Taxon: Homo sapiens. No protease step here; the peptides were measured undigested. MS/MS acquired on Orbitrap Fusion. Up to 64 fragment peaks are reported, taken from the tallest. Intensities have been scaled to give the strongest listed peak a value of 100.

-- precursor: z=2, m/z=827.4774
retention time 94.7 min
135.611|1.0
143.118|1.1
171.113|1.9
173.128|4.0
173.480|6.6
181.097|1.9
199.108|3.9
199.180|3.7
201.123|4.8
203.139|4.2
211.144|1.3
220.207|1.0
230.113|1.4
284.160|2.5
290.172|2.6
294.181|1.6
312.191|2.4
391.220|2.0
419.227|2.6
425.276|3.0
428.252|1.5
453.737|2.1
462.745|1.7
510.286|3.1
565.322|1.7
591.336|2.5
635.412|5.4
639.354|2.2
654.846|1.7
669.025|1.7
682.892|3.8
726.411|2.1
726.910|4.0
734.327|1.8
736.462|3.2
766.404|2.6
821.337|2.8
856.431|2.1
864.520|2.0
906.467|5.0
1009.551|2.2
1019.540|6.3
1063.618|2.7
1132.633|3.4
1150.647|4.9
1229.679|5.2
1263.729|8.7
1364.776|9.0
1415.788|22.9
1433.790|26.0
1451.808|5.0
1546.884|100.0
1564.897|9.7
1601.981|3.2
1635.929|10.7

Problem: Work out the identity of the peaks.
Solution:
203.14 → y2 +LA
290.17 → y3 +S
391.22 → y4 +T
591.34 → y6 +SL
1019.54 → y10
1132.63 → y11 +I
1229.68 → y12 +P
425.28 → b4
635.41 → b6 +PI
736.46 → b7 +T
864.52 → b8 +Q
1063.62 → b10 +QA
1150.65 → b11 +S
1263.73 → b12 +L
1364.78 → b13 +T
1451.81 → b14 +S
1564.90 → b15 +L
1433.79 → b14-H2O
1546.88 → b15-H2O
199.18 → a2
171.11 → int. PT-CO
173.13 → int. SL-CO
181.10 → int. PT-H2O
199.11 → int. PT
201.12 → int. SL
211.14 → int. LP
230.11 → int. TQ
294.18 → int. LPT-H2O
312.19 → int. LPT

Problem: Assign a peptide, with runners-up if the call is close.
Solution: LLPTPITQQASLTSLA (99%)

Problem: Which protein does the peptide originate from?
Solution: Protein PRRC1 (PRRC1, Q96M27), residues 166 to 181.

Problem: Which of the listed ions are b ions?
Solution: b4, b6, b7, b8, b10, b11, b12, b13, b14 and b15.

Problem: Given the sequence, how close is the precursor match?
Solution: The calculated m/z comes out at 827.4747, for an error of +3.2 ppm.

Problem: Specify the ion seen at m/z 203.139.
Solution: The peak at m/z 203.139 is assigned to y2, which represents the last 2 residues (LA), charge 1+.